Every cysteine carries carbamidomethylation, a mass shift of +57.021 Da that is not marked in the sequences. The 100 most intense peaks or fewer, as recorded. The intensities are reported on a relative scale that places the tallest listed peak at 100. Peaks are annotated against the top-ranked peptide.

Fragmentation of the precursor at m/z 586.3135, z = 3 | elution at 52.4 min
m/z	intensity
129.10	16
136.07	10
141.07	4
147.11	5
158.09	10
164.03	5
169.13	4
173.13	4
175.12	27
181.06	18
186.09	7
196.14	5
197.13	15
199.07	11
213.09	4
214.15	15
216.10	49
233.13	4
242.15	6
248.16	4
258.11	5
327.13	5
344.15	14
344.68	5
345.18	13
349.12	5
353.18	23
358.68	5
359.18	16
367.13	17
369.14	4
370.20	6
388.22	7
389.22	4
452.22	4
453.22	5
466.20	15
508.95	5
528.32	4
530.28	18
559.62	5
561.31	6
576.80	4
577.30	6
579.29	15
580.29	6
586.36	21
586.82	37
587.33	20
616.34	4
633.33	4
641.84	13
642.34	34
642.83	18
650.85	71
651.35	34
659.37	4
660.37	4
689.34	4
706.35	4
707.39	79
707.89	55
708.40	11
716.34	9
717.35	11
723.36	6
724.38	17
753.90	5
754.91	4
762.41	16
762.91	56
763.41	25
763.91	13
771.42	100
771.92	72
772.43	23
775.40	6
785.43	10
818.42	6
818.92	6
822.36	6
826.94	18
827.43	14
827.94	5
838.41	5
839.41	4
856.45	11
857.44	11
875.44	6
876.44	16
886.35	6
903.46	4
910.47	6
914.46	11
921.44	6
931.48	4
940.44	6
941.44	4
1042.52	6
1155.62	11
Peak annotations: 158.09 y1-NH3, 175.12 y1, 199.07 b2-NH3, 214.15 int QI-CO, 216.10 b2, 242.15 int QI, 258.11 int QE, 327.13 b3-NH3, 344.15 b3, 370.20 int QQI, 528.32 y4-NH3, 530.28 y8++, 641.84 y10-H2O++, 642.34 y10-NH3++, 650.85 y10++, 651.35 y10++ isotope, 707.39 y11++, 707.89 y11++ isotope, 708.40 y11++ 2nd isotope, 762.41 y12-H2O++, 762.91 y12-NH3++, 763.41 y12-NH3++ isotope, 763.91 y12-NH3++ 2nd isotope, 771.42 y12++, 771.92 y12++ isotope, 785.43 y6-NH3, 826.94 y13-NH3++, 914.46 y7-NH3, 1042.52 y8-NH3, 1155.62 y9-NH3
Peptide matches:
1. SQQIQLQEQEITRR, probability 99%
Mods: none
Bond coverage: 5 of 13
From protein: FLOT (MEDL_56872, A0A8S3UFP1)
Precursor neutral mass: 1755.919 Da
Residues the ladder does not order: S1-Q2, Q5-L6, Q7-R13

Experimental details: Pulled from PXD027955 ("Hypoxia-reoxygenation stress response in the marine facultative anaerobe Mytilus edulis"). The sample under study is from Mytilus edulis. Sample conditions: material: digestive gland mitochondria; extract: phosphoprotein enrichment; treatment: normoxic control. Peptides were generated by digestion with trypsin. Analysis was carried out on Q Exactive.